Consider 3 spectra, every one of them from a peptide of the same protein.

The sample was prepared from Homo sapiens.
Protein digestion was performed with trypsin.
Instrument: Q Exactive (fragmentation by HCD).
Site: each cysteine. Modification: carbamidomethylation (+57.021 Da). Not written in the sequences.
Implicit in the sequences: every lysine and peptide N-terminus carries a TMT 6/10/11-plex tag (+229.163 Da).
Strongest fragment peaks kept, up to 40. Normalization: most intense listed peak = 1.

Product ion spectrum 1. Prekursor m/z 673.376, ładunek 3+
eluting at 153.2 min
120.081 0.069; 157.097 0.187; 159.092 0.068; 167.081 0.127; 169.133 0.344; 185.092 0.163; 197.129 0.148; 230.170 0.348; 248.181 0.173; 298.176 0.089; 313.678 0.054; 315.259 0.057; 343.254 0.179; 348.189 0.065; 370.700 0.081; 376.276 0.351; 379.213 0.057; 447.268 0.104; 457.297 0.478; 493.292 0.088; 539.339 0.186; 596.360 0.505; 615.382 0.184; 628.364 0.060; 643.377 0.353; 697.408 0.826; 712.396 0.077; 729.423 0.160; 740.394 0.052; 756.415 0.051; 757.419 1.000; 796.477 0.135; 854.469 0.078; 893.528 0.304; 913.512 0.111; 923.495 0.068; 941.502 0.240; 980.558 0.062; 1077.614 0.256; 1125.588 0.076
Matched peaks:
  376.28 y1 +K
  539.34 y2 +Y
  596.36 y3 +G
  697.41 y4 +T
  796.48 y5 +V
  893.53 y6 +P
  447.27 y6²⁺
  980.56 y7 +S
  1077.61 y8 +P
  343.25 b1 +L
  457.30 b2 +N
  643.38 b3 +W
  757.42 b4 +N
  854.47 b5 +P
  941.50 b6 +S
  1125.59 b8 +PS
  740.39 b4-NH3
  923.50 b6-H2O
  315.26 a1
  615.38 a3
  729.42 a4
  913.51 a6
  157.10 int. PS-CO
  167.08 int. PS-H2O
  169.13 int. PV-CO
  185.09 int. PS
  197.13 int. PV
  298.18 int. PVT
  159.09 immonium W
  230.17 intact tag
Call: LNWNPSPSPVTGYK (almost certain, 99%)

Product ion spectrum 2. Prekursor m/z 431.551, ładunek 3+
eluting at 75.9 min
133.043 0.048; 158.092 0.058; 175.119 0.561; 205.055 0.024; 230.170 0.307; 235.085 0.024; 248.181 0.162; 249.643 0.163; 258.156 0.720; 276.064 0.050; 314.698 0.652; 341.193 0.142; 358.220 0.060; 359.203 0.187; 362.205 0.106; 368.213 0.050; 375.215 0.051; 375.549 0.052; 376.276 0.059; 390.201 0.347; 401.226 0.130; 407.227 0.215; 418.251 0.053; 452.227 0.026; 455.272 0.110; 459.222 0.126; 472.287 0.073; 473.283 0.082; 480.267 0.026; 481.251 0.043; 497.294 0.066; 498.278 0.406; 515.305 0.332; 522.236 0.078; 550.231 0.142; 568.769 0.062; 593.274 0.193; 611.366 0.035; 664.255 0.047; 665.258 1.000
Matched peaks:
  175.12 y1 +R
  418.25 y3 +SR
  515.31 y4 +P
  258.16 y4²⁺
  314.70 y5²⁺ +I
  452.23 y7²⁺ +CD
  390.20 b1 +C
  550.23 b2 +C
  665.26 b3 +D
  158.09 y1-NH3
  401.23 y3-NH3
  497.29 y4-H2O
  498.28 y4-NH3
  249.64 y4-NH3²⁺
  611.37 y5-NH3
  362.21 a1
  522.24 a2
  276.06 int. CD
  341.19 int. PSR
  133.04 immonium C(cam)
  230.17 intact tag
Call: CCDIPSRR (almost certain, 99%)

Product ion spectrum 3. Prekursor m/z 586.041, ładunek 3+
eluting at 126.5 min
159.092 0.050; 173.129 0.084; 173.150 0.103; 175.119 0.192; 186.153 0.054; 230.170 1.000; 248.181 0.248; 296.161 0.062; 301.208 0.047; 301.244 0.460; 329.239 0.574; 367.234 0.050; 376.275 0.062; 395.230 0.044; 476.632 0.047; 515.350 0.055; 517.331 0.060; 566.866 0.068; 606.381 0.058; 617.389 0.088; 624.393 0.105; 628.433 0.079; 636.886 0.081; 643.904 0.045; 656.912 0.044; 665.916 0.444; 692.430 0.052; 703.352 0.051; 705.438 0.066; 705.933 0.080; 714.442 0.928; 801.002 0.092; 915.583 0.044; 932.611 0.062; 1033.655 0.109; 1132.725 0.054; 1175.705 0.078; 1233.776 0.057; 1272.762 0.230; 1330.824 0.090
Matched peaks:
  175.12 y1 +R
  932.61 y6
  1033.66 y7 +T
  517.33 y7²⁺
  1132.73 y8 +V
  566.87 y8²⁺
  1233.78 y9 +T
  617.39 y9²⁺
  1330.82 y10 +P
  665.92 y10²⁺
  714.44 y11²⁺ +P
  476.63 y11³⁺
  329.24 b1 +V
  624.39 b4 +PPT
  515.35 y2-NH3
  628.43 y3-NH3
  915.58 y6-NH3
  656.91 y10-H2O²⁺
  705.93 y11-NH3²⁺
  606.38 b4-H2O
  301.24 a1
  296.16 int. PPT
  395.23 int. PPTV
  230.17 intact tag
Call: VPPTVTSTVLKR (almost certain, 99%)

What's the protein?
Collagen alpha-1(XII) chain (COL12A1, Q99715).